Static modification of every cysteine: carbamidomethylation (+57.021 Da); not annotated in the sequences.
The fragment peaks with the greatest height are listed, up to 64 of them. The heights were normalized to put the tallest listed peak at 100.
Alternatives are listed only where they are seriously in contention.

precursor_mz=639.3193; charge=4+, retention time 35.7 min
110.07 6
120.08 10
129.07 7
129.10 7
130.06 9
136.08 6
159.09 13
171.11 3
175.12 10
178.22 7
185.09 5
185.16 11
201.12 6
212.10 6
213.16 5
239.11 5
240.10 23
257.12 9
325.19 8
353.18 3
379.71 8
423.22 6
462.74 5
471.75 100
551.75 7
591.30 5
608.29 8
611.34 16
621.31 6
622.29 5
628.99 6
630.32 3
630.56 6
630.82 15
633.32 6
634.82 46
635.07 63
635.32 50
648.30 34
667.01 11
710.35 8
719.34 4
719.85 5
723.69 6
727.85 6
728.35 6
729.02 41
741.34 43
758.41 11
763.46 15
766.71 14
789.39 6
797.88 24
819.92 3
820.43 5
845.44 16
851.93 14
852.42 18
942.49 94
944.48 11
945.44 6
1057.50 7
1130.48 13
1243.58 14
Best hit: QQIGENLSRGDDWIPSFGKNHR (99%)
Mods: none
Order not fixed by the main ion series: G4-E5, S8-I14, G18-K19, N20-H21
Fragment ions: y8++ = 471.75 | y8 = 942.49 | prec-NH3++++ = 635.07 | prec-NH3++++ isotope = 635.32 | prec-H2O++++ = 634.82 | b13-H2O++ = 741.34 | y19+++ = 729.02 | b12-H2O++ = 648.30 | b14-H2O++ = 797.88 | b2-NH3 = 240.10 | b8-H2O = 852.42 | y5 = 611.34 | y7 = 845.44 | y20+++ = 766.71 | immonium W = 159.09 | y17+++ = 667.01 | y6 = 758.41 | y1 = 175.12 | immonium F = 120.08 | b2 = 257.12 | y6++ = 379.71 | b19+++ = 710.35 | y16+++ = 628.99 | y12-NH3++ isotope = 728.35 | internal-LS = 201.12 | y12-NH3++ = 727.85 | y7++ = 423.22 | immonium H = 110.07 | y15+++ = 591.30 | internal-PS = 185.09 | y8-H2O++ = 462.74 | b2-H2O = 239.11 | internal-IG = 171.11 | b3-NH3 = 353.18

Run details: Experimental condition: run type: standard; material: synthetic tryptic peptide pool. Acquisition: HCD on Orbitrap Fusion ETD. Origin: chemical peptide synthesis.